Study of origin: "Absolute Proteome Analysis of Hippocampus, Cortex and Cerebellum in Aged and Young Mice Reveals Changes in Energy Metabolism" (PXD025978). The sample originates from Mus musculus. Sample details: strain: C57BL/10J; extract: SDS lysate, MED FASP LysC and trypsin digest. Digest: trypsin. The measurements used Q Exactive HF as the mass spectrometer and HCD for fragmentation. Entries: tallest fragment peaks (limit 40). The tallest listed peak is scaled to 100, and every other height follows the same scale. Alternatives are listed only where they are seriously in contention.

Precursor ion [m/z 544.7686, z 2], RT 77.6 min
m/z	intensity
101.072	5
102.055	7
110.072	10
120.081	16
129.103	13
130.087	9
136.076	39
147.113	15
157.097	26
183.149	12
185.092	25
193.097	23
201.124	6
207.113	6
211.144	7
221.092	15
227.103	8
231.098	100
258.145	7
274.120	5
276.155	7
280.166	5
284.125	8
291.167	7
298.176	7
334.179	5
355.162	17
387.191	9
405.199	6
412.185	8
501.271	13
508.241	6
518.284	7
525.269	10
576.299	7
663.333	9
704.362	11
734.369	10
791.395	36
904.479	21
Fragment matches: 102.055 imm. E, 129.103 y1-H2O+, 130.087 y1-NH3+, 147.113 y1+, 258.145 y2-H2O+, 276.155 y2+, 704.362 y6+
Best hit: TPDADKANEK - less likely or GYLGPEQLPD - less likely
Observed mass: 1087.523 Da